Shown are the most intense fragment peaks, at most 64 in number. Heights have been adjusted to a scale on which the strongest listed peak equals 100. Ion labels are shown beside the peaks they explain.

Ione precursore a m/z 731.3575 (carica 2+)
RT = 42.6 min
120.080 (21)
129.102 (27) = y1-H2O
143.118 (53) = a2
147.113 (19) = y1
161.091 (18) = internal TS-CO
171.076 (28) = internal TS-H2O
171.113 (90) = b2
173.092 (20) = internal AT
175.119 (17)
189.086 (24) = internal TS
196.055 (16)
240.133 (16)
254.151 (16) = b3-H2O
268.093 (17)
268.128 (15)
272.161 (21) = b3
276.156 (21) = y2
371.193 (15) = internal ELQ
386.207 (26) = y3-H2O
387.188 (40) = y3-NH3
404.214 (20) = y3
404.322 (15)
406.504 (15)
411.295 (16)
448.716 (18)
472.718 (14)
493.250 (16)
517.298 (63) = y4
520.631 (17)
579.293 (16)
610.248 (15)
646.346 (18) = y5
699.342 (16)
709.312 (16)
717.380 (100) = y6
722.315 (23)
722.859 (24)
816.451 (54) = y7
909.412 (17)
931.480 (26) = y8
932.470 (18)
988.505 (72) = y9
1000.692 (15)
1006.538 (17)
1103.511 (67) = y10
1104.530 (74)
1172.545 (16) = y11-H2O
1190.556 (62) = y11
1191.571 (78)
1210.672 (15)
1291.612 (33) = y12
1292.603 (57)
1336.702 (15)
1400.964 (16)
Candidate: VATSDGDVAELQEK
Estimated confidence: almost certain, 99%
Modifications: none; Calculated mass: 1460.6995 Da; Mass error: +0.7 ppm; Observed mass: 1460.700 Da; Residues the ladder does not order: V1-A2

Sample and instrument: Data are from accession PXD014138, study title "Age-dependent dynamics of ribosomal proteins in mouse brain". Sample organism: Mus musculus. Sample conditions: strain: CD-1 IGS. Proteins were proteolysed with trypsin. The peptides were measured on Orbitrap Fusion.